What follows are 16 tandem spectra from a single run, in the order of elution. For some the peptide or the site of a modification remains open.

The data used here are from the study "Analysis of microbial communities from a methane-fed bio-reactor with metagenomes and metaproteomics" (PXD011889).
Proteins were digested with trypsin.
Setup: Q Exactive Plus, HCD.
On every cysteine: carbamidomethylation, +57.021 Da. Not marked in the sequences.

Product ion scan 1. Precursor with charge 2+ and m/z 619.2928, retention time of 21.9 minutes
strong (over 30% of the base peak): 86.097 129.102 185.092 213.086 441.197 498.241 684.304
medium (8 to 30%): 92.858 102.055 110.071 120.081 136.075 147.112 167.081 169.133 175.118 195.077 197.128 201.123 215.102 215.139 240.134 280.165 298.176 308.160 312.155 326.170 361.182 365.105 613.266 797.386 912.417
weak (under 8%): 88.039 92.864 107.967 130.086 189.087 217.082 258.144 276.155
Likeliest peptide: [Delta:H(2)C(2)]-EGLDIADHGER, 85%
Matched intensity: 65%
Cleavages seen: 8 of 10
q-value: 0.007
From protein: Ammonium transporter (amtB, A0A9W6LRR1)
Fragment assignments: 86.097 (L/I immonium); 88.039 (D immonium); 102.055 (E immonium); 110.071 (H immonium); 175.118 (y1); 185.092 (a2); 195.077 (b2-H2O); 213.086 (b2); 298.176 (a3); 308.160 (b3-H2O); 326.170 (b3); 361.182 (y3); 441.197 (b4); 498.241 (y4); 613.266 (y5); 684.304 (y6); 797.386 (y7); 912.417 (y8)

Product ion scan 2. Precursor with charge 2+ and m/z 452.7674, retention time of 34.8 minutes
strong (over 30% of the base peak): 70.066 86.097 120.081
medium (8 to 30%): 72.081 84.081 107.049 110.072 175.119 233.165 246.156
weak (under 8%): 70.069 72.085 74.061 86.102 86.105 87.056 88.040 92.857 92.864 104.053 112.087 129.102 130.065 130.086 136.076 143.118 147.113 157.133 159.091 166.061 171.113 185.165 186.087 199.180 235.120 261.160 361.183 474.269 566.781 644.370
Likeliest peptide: LFAVLN[Deamidated]AR, 98%
Matched intensity: 64%
Cleavages seen: 5 of 7
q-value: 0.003
From protein: Protein translocase subunit SecA (secA, A0A3G8M881)
Fragment assignments: 72.081 (V immonium); 86.097 (L/I immonium); 112.087 (R-NH3 immonium); 120.081 (F immonium); 143.118 (internal AV-CO); 171.113 (internal AV); 175.119 (y1); 233.165 (a2); 246.156 (y2); 261.160 (b2); 361.183 (y3); 474.269 (y4); 644.370 (y6)

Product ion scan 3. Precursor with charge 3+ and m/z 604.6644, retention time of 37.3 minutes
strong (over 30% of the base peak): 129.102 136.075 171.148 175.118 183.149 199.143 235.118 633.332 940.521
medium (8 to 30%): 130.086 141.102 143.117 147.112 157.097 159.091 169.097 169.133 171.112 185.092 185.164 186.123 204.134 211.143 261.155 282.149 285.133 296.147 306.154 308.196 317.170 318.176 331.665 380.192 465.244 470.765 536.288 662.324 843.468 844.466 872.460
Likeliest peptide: GVGFTEAPRGALAHWIK via the M+2 peak, 50%
Fragment assignments: 129.102 (a2); 130.086 (y1-NH3); 147.112 (y1); 157.097 (b2); 159.091 (W immonium); 186.123 (a3); 662.324 (b7)

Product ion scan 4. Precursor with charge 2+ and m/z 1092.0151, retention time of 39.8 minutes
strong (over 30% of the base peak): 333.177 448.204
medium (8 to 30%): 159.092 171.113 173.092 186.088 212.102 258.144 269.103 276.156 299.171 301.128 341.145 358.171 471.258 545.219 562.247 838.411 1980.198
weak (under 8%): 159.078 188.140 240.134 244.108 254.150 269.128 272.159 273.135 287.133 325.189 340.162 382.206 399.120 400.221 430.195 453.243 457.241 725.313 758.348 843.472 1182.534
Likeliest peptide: IGQTAVMHYTGWLYNN[Deamidated]GEK, 99%
Matched intensity: 79%
Cleavages seen: 10 of 18
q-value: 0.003
Fragment assignments: 159.078 (internal TG); 159.092 (W immonium); 171.113 (b2); 173.092 (internal TA); 186.088 (internal GQ); 244.108 (internal GW); 254.150 (internal TAV-H2O); 258.144 (y2-H2O); 272.159 (internal TAV); 273.135 (internal HY-CO); 276.156 (y2); 287.133 (internal GQT); 299.171 (b3); 301.128 (internal HY); 333.177 (y3); 358.171 (internal GQTA); 382.206 (b4-H2O); 400.221 (b4); 430.195 (y4-H2O); 448.204 (y4); 453.243 (b5-H2O); 471.258 (b5); 545.219 (y5-NH3); 562.247 (y5); 725.313 (y6); 1182.534 (y10)

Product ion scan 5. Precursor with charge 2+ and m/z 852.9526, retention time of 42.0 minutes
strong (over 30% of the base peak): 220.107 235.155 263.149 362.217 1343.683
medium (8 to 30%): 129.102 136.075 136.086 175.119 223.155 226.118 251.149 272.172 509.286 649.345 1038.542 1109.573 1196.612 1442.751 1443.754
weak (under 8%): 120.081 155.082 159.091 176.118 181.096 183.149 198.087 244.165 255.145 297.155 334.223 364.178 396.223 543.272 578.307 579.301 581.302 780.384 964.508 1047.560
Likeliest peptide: [Delta:H(2)C(2)]-VHVFSAWPQAVANPR, 90%
Matched intensity: 68%
Cleavages seen: 7 of 14
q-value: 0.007
From protein: Methane monooxygenase/ammonia monooxygenase subunit B (LMG27198_06180, A0A9W6GU36)
Fragment assignments: 120.081 (F immonium); 159.091 (W immonium); 175.119 (y1); 226.118 (internal PQ); 235.155 (a2); 255.145 (y2-NH3); 263.149 (b2); 272.172 (y2); 297.155 (internal PQA); 334.223 (a3); 362.217 (b3); 396.223 (internal PQAV); 509.286 (b4); 578.307 (b5-H2O); 581.302 (internal PQAVAN); 649.345 (b6-H2O); 1038.542 (y9); 1109.573 (y10); 1196.612 (y11); 1343.683 (y12); 1442.751 (y13); 1443.754 (y13 13C)

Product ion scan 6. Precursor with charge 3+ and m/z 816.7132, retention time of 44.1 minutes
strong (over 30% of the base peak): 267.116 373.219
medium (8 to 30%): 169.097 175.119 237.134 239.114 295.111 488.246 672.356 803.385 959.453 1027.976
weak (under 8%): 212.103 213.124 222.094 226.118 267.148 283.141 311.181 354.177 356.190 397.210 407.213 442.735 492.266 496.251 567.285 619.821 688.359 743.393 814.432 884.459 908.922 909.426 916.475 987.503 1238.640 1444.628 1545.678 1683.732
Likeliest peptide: no reliable match

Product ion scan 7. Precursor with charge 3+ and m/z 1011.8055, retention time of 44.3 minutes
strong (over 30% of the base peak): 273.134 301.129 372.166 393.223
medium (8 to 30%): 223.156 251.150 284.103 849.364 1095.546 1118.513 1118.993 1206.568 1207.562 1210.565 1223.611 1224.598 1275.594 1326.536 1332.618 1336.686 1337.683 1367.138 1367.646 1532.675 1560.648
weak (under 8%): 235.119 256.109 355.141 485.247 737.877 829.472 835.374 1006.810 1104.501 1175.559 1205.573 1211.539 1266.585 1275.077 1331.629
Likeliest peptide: NWAIEAICCVAPHHIQGTGTISSDFAR with a sodium ion in place of a proton (+21.982 Da) (unlocalised), 40%
Fragment assignments: 223.156 (internal HI-CO); 235.119 (internal PH); 251.150 (internal HI); 273.134 (a2); 284.103 (b2-NH3); 301.129 (b2); 355.141 (b3-NH3); 372.166 (b3); 393.223 (y3); 485.247 (b4); 1118.513 (y20++); 1210.565 (y22++); 1266.585 (y23-NH3++); 1275.077 (y23++); 1331.629 (y24++); 1367.138 (y25++); 1367.646 (b12-H2O)

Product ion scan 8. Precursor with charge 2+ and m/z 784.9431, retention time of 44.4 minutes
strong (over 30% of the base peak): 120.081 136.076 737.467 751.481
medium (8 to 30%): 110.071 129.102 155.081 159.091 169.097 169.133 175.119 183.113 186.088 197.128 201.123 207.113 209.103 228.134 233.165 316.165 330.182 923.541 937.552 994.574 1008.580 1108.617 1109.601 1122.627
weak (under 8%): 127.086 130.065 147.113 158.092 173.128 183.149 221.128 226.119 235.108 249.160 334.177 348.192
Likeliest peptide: not identified

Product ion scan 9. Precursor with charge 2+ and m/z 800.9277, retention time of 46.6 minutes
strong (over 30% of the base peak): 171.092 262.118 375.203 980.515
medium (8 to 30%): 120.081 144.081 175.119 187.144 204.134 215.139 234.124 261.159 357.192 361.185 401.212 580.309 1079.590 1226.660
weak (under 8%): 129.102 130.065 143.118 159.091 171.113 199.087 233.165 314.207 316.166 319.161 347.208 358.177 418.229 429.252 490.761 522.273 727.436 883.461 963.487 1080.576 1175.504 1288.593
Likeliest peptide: no confident match

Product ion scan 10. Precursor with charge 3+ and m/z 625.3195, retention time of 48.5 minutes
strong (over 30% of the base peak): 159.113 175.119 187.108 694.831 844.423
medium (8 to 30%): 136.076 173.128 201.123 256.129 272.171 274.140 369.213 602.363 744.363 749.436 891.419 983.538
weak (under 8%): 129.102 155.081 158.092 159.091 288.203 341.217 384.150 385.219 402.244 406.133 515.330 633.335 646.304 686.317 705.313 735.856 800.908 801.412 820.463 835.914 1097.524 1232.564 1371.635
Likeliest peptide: SVSLVPGNDYAFSINLR and a sodium ion in place of a proton (+21.982 Da), position not fixed by the fragments, 90%
Fragment assignments: 136.076 (Y immonium); 155.081 (internal PG); 158.092 (y1-NH3); 159.113 (a2); 173.128 (internal SL-CO); 175.119 (y1); 187.108 (b2); 201.123 (internal SL); 256.129 (b3-H2O); 274.140 (b3); 288.203 (y2); 341.217 (internal INL); 369.213 (b4-H2O); 385.219 (y3-NH3); 402.244 (y3); 406.133 (internal PGND[Cation:Na]); 515.330 (y4); 602.363 (y5); 646.304 (y11++); 686.317 (y12-NH3++); 694.831 (y12++); 735.856 (y13-NH3++); 744.363 (y13++); 749.436 (y6); 800.908 (y14++); 801.412 (y14++ 13C); 820.463 (y7); 835.914 (y15-NH3++); 844.423 (y15++); 891.419 (b9); 983.538 (y8); 1371.635 (y12-NH3)

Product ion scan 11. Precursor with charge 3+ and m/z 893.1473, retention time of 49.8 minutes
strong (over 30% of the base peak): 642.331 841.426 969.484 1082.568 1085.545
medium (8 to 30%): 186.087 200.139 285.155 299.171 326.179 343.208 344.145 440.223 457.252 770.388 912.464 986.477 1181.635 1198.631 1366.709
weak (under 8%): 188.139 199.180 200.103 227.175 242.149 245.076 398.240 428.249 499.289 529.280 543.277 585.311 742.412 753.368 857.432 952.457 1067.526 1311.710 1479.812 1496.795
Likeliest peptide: no peptide assigned

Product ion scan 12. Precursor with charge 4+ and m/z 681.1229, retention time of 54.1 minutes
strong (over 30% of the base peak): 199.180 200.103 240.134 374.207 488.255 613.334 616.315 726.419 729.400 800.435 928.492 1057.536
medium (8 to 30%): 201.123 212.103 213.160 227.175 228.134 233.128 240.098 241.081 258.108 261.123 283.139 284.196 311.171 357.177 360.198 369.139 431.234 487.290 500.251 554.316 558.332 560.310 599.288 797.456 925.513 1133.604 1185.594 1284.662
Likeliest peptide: no peptide assigned

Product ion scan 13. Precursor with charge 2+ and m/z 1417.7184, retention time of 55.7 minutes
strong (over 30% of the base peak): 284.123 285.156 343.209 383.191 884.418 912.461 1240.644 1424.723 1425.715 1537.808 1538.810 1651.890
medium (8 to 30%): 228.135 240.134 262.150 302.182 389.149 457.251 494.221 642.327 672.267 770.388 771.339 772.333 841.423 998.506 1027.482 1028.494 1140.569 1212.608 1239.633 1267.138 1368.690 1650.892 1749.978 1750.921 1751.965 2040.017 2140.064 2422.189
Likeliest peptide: ANVQPSEVN[Deamidated]EVILGQVLDSAQGQNPAR, 60%; alternatively ANVQPSEVNEVILGQ[Deamidated]VLDSAQGQNPAR, 10%; alternatively ANVQ[Deamidated]PSEVNEVILGQVLDSAQGQNPAR, 5%
Fragment assignments (best match): 285.156 (b3); 343.209 (y3); 457.251 (y4); 642.327 (y6); 770.388 (y7); 841.423 (y8); 1267.138 (y24-NH3++); 2422.189 (y23)

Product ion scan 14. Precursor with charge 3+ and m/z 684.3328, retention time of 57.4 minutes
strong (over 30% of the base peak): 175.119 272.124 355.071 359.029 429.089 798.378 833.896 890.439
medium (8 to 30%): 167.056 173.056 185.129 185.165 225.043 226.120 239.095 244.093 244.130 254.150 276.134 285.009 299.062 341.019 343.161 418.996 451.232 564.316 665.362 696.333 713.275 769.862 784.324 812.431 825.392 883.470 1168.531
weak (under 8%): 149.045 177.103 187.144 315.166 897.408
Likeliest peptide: GDVIAGFAGATADAFTLFER and a sodium ion in place of a proton (+21.982 Da), position not fixed by the fragments, 90%
Fragment assignments: 173.056 (b2); 175.119 (y1); 185.129 (internal IA); 226.120 (y3++); 244.130 (a3); 272.124 (b3); 276.134 (internal AGF); 451.232 (y3); 564.316 (y4); 665.362 (y5); 696.333 (y13++); 769.862 (y14++); 798.378 (y15++); 812.431 (y6); 833.896 (y16++); 883.470 (y7); 890.439 (y17++); 1168.531 (b13)

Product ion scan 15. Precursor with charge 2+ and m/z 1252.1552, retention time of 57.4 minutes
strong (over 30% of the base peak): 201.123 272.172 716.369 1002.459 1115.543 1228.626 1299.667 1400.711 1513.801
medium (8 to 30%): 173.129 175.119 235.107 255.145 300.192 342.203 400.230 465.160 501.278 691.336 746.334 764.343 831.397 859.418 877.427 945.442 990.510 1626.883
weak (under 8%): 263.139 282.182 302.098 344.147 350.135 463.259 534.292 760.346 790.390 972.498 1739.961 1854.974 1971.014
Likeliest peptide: SLVYADDLLLTALIGNDNTTGAPR, 75%
Fragment assignments: 173.129 (a2); 175.119 (y1); 201.123 (b2); 235.107 (internal YA); 255.145 (y2-NH3); 263.139 (internal VY); 272.172 (y2); 282.182 (b3-H2O); 300.192 (b3); 302.098 (internal ADD); 342.203 (internal DLL); 344.147 (internal DDL); 350.135 (internal YAD); 400.230 (y4); 463.259 (b4); 465.160 (internal YADD); 501.278 (y5); 534.292 (b5); 716.369 (y7); 746.334 (b7-H2O); 764.343 (b7); 831.397 (y8); 859.418 (b8-H2O); 877.427 (b8); 945.442 (y9); 972.498 (b9-H2O); 990.510 (b9); 1002.459 (y10); 1115.543 (y11); 1228.626 (y12); 1299.667 (y13); 1400.711 (y14); 1513.801 (y15); 1626.883 (y16); 1739.961 (y17); 1854.974 (y18)

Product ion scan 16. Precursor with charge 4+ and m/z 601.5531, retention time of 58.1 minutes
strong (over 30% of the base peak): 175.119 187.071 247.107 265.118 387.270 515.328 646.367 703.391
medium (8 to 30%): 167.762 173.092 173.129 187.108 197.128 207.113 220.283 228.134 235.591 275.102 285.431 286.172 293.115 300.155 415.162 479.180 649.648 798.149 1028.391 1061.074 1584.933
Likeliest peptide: EYADVQLEHMLADALGMQLVR via the M+1 peak, 90%
Matched intensity: 65%
Cleavages seen: 7 of 20
From protein: 3-isopropylmalate dehydrogenase (leuB2, A0A9W6LQL4)
Fragment assignments: 175.119 (y1); 187.071 (internal AD); 228.134 (internal VQ); 265.118 (a2); 275.102 (b2-H2O); 293.115 (b2); 300.155 (internal LAD); 387.270 (y3); 479.180 (b4); 515.328 (y4); 646.367 (y5); 703.391 (y6)